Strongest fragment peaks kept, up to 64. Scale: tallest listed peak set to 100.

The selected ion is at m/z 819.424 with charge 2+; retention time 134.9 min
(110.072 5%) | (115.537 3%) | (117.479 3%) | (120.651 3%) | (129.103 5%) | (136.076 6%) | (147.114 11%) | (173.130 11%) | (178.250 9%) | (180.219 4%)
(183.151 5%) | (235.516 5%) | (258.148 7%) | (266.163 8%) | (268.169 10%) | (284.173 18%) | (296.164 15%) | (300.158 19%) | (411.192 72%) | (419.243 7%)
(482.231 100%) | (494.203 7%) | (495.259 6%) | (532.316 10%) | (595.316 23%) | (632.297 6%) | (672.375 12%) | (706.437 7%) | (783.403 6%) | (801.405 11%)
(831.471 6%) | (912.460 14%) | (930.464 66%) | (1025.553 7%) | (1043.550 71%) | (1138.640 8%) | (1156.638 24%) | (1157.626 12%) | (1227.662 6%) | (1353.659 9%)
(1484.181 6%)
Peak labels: y1 = 147.114; y2 = 284.173; y6 = 672.375; y8 = 930.464; y9 = 1043.550; y10 = 1156.638; y11 = 1227.662; b3 = 296.164; b4 = 411.192; b5 = 482.231; b6 = 595.316; y1-18 = 129.103; y2-18 = 266.163; y7-18 = 783.403; y8-18 = 912.460; a3 = 268.169; internal AID = 300.158; H immonium = 110.072
Peptide candidates:
#1 [-17.0265]-QAIDALIEESSTIHK - near certain, 99%
Modified residues: cyclisation to pyroglutamate on the N-terminus | Chemical formula: C71H116N18O26 | Theoretical neutral mass: 1636.8308 Da | Intensity explained: 75% | Protein: Winged helix-turn-helix domain-containing protein (CELE_H14E04.2, H2L0A6) | Protein's organism: Caenorhabditis elegans | Neutral mass: 1636.833 Da

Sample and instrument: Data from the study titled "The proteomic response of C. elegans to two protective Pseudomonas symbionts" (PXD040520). The sample comes from Caenorhabditis elegans. The study asks how two protective Pseudomonas isolates from the natural C. elegans microbiota change the host proteome. Wild-type worms were raised on peptone-free medium plates with lawns of P. lurida MYb11, P. fluorescens MYb115 or the control E. coli OP50, and were harvested as young adults, with four biological replicates per diet. The sample: material: whole body; genotype: wild type; treatment: Pseudomonas lurida MYb11; time: 12 h post L4 (young adult); medium: peptone-free medium plates. Proteins were cut into peptides with trypsin. Acquisition: HCD on Orbitrap Fusion Lumos.